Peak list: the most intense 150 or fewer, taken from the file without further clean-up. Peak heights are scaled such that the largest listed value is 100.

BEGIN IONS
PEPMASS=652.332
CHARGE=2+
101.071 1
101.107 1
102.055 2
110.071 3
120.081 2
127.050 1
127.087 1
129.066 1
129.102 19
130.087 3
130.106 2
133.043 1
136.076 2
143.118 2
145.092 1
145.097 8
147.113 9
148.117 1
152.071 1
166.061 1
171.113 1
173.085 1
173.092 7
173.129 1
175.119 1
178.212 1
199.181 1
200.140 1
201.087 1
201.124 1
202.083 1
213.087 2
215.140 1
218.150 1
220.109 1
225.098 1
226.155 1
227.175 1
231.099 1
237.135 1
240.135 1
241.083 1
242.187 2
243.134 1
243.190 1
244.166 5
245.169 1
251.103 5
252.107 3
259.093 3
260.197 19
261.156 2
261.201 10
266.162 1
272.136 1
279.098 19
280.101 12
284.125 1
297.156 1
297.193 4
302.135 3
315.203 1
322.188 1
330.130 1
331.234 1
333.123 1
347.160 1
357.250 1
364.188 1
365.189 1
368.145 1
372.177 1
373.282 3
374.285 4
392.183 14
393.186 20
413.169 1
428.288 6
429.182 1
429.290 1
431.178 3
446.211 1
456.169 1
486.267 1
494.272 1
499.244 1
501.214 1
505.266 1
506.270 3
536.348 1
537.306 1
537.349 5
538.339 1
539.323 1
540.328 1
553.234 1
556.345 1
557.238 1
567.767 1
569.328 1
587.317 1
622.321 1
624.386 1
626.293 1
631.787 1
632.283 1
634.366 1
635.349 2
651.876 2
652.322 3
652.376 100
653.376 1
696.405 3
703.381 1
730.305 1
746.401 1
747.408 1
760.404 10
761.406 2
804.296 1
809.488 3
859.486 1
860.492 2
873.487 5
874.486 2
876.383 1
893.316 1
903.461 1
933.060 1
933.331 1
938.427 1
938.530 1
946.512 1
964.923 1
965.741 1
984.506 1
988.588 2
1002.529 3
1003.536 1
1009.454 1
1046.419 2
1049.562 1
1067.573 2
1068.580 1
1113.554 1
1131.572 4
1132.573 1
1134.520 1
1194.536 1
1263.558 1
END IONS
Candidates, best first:
  TAEELGM(ox)QPAKI [99%]
Chemical formula: C55H94N14O20S
Bonds covered: 9 of 11
Fragment annotation: 101.071 = imm Q, 101.107 = imm K, 102.055 = imm E, 145.097 = a2, 173.092 = b2, 242.187 = y2-H2O, 243.190 = y2-H2O isotope, 260.197 = y2, 284.125 = b3-H2O, 297.156 = int. QPA, 297.193 = int. PAK, 302.135 = b3, 330.130 = int. AEE, 331.234 = y3, 333.123 = int. GM(ox)Q, 372.177 = int. EEL, 413.169 = b4-H2O, 428.288 = y4, 429.290 = y4 isotope, 431.178 = b4, 446.211 = int. LGM(ox)Q, 539.323 = y5-NH3, 540.328 = y5-NH3 isotope, 556.345 = y5, 696.405 = y7-CH4SO, 703.381 = y6, 730.305 = b7-H2O, 760.404 = y7, 761.406 = y7 isotope, 809.488 = y8-CH4SO, 873.487 = y8, 874.486 = y8 isotope, 876.383 = b8, 938.530 = y9-CH4SO, 1002.529 = y9, 1003.536 = y9 isotope, 1067.573 = y10-CH4SO, 1068.580 = y10-CH4SO isotope, 1113.554 = y10-H2O, 1131.572 = y10, 1132.573 = y10 isotope

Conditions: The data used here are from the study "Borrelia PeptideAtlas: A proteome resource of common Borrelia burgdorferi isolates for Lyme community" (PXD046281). The sample originates from Borreliella burgdorferi. Sample details: run type: fraction series; strain: B31-5A4; extract: total proteome, high pH reversed-phase fractionation; fraction: fraction 10.